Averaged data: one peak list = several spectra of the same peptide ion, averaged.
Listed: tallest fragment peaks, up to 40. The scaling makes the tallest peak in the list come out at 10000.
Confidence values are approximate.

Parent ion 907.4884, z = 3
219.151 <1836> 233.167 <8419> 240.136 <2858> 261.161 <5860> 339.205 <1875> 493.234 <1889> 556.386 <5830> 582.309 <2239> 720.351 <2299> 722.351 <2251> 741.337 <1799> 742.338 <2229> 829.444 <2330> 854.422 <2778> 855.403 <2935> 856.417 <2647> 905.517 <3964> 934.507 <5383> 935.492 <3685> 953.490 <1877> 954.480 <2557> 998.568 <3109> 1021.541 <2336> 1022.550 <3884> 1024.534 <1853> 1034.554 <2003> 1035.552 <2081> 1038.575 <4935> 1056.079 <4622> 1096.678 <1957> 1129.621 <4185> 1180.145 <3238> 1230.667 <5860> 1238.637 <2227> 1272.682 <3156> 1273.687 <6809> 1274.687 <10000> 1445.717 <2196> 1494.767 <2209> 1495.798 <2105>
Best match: IFTTFDSVAQDAAEKAAVEGIPALKK (prob. 0.90)
Modified residues: none | Calculated mass: 2719.4432 Da | Intensity explained: 36% | From protein: Penicillin-binding protein 1B (mrcB, P02919) | Location: 438-463 | Taxon: Escherichia coli | Order not fixed by the main ion series: I1-F2, S7-V8, A9-K15, A16-I21, P22-K26
Peak labels:
| m/z | ion |
|---|---|
| 233.17 | a(2) |
| 261.16 | b(2) |
| 1230.67 | y(24)(2+) |
| 556.39 | y(5) |
| 1056.08 | y(21)(2+) |
| 1129.62 | y(22)(2+) |
| 905.52 | y(18)(2+) |
| 1180.15 | y(23)(2+) |
| 998.57 | y(20)(2+) |
| 1096.68 | y(11) |
| 339.21 | internal GIPA |

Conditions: Sample species: Escherichia coli. Peptides were fragmented with HCD.